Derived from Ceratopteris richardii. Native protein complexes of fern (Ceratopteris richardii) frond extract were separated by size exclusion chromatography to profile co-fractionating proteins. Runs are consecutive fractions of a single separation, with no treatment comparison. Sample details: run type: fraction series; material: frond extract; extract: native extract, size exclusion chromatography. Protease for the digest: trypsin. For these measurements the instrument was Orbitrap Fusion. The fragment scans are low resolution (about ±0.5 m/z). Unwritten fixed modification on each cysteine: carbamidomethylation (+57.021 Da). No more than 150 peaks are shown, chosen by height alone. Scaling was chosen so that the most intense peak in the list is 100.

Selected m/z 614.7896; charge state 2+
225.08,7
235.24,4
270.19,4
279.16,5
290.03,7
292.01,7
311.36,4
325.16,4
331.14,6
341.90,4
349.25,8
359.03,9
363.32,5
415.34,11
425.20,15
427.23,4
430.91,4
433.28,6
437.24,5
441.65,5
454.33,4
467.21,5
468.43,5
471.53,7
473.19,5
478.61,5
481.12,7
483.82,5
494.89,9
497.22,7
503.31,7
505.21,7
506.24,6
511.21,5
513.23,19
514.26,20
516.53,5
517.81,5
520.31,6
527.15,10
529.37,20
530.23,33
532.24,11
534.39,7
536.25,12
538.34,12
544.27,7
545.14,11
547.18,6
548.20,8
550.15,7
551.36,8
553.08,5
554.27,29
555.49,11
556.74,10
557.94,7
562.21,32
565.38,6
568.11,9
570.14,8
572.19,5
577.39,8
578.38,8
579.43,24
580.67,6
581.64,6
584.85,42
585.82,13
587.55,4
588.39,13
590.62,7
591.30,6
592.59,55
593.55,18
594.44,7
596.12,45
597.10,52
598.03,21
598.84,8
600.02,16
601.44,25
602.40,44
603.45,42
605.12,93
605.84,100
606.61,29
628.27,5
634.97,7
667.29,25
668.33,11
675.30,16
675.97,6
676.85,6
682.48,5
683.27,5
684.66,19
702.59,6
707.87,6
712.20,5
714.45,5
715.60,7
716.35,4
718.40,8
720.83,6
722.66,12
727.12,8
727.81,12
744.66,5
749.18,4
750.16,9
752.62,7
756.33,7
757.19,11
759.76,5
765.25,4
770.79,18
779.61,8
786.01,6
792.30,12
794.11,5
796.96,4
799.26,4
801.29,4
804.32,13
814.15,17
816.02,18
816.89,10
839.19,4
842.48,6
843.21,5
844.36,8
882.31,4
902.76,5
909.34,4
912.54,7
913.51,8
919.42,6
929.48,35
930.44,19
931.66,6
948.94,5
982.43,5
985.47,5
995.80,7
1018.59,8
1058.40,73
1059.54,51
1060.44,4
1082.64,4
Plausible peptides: {"AVEDFLEDYK": "99%"}
Modifications: none | Molecular formula: C56H81N11O20 | Theoretical neutral mass: 1227.5659 Da | Intensity explained: 27% | Cleavages seen: 7 of 9 | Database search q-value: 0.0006 | Protein: Uncharacterized protein (KP509_33G050000, A0A8T2QQX5) | Protein positions: 33-42 | Neutral mass: 1227.565 Da
Peak assignments: 605.84 is precursor-H2O++, 1058.40 is y8, 1059.54 is y8 M+1, 929.48 is y7, 530.23 is y8++, 562.21 is b5, 554.27 is y4, 667.29 is y5, 579.43 is y9++, 930.44 is y7 M+1, 675.30 is b6, 425.20 is y3, 804.32 is b7, 536.25 is y4-H2O, 668.33 is y5 M+1, 544.27 is b5-H2O, 919.42 is b8